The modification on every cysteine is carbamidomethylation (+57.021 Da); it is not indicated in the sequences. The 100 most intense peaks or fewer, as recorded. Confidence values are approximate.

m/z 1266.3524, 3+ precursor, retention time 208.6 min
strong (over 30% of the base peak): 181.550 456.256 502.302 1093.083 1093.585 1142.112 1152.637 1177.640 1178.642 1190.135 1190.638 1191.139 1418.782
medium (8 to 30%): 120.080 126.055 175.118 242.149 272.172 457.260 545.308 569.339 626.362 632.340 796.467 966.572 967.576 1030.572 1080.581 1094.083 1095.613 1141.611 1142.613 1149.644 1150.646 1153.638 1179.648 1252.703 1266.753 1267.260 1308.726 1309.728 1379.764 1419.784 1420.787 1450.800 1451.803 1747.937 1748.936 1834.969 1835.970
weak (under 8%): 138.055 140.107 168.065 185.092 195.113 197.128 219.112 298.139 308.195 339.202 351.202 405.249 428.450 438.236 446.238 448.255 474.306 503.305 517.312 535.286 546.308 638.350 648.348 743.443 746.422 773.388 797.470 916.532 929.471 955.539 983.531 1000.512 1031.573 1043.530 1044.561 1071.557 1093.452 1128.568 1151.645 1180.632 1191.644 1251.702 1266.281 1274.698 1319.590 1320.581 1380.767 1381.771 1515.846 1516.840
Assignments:
1190.638 y26++ iso1
1190.135 y26++
1191.139 y26++ iso2
456.256 y4
1093.083 y24++
1093.585 y24++ iso1
1152.637 y12
502.302 PPPPL internal
1418.782 b14
1142.112 y25++ iso1
1308.726 y14
1419.784 b14 iso1
1141.611 y25++
1153.638 y12 iso1
1450.800 y16
1379.764 y15
1747.937 y19
1094.083 y24++ iso2
966.572 y10
626.362 y6
1748.936 y19 iso1
1142.613 y25++ iso2
796.467 y8
1835.970 y20 iso1
1309.728 y14 iso1
242.149 b2
1834.969 y20
120.080 F immonium
1420.787 b14 iso2
272.172 y2
1451.803 y16 iso1
545.308 PPPPGV internal
967.576 y10 iso1
175.118 y1
1095.613 y11
1252.703 y13 iso1
457.260 y4 iso1
569.339 y5
351.202 PPGV internal
503.305 PPPPL internal iso1
1380.767 y15 iso1
1251.702 y13
1516.840 b15 iso1
797.470 y8 iso1
298.139 PAE internal
438.236 PPGVS internal
1044.561 y23++
546.308 PPPPGV internal iso1
185.092 SP internal
405.249 PPPL internal
743.443 b7
1191.644 y26++ iso3
535.286 PPPGVS internal
448.255 PPPGV internal
339.202 b3
446.238 PPPPG internal
195.113 PP internal
1381.771 y15 iso2
1515.846 b15
308.195 PPL internal
Best match: LQPPPPLPFGLGGFPPPPGVSPAEAAGVGEGLGLGLPSPR
Match confidence: near certain
Monoisotopic mass: 3796.0352 Da | Protein match: Proline-rich protein PRCC (PRCC, Q92733) | Neutral mass: 3796.035 Da

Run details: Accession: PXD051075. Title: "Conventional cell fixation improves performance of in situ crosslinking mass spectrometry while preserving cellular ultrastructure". Species in the dataset: Escherichia coli and Homo sapiens. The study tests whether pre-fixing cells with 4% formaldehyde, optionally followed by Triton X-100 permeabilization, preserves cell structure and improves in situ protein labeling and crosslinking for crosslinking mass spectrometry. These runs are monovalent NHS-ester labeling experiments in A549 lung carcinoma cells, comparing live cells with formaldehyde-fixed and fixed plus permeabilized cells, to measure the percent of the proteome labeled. The sample: strain: A549; material: cells; treatment: no fixation; dose: 1 mM labeling reagent; time: 30 min labeling; medium: Ham's F-12K with 10% FBS. Proteins were proteolysed with trypsin. Spectra from Orbitrap Eclipse, fragmentation method HCD.